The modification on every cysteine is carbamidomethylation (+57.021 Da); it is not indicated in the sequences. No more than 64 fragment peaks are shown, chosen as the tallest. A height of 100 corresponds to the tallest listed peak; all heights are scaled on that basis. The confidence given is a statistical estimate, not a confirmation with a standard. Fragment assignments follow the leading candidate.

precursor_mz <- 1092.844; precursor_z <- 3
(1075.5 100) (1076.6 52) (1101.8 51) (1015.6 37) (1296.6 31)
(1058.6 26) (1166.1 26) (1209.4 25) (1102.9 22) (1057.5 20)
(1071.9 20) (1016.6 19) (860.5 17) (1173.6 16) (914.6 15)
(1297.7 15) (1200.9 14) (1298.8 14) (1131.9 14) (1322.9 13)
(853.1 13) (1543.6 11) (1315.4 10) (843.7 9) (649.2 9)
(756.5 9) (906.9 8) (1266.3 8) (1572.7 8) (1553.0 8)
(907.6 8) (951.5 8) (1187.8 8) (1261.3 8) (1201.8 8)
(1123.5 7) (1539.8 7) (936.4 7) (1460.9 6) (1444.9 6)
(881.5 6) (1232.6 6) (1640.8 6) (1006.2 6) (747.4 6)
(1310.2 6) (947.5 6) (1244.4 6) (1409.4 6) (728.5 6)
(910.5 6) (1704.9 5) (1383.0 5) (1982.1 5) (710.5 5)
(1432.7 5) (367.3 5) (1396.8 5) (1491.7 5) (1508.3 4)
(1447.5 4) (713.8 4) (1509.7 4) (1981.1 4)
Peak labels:
756.5	y6
914.6	y8
1015.6	y9
1296.6	y12
649.2	y12^2+
1704.9	y15
853.1	y15^2+
1101.8	y20^2+
1209.4	y22^2+
1322.9	y24^2+
747.4	b6
947.5	b8
1572.7	b14
1981.1	b17
1131.9	b20^2+
1261.3	b23^2+
1539.8	y14-H2O
1508.3	y27-H2O^2+
1057.5	b9-H2O
1058.6	b9-NH3
860.5	b7 or b15^2+
1075.5	b9 or b19^2+
1016.6	y9 M+1
1297.7	y12 M+1
1982.1	b17 M+1
Proposed peptide: NEPEYNISQPGTEIFNM[Oxidation]PAITGTGLM[Oxidation]TYR (high)
Modifications: oxidation on M17 and oxidation on M26 | Chemical formula: C142H218N36O49S2 | Calculated mass: 3275.5115 Da | Explained intensity: 56% | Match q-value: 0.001 | Observed mass: 3275.510 Da | Order not fixed by the main ion series: N1-Y5, P10-I14, F15-M17, P18-I20, G22-T23, G24-R29

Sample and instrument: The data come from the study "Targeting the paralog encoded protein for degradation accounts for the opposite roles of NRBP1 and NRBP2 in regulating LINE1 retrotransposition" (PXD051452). The material is from Homo sapiens. Digestion of the proteins employed trypsin. Low-resolution MS/MS; allow 0.5 m/z on fragment masses.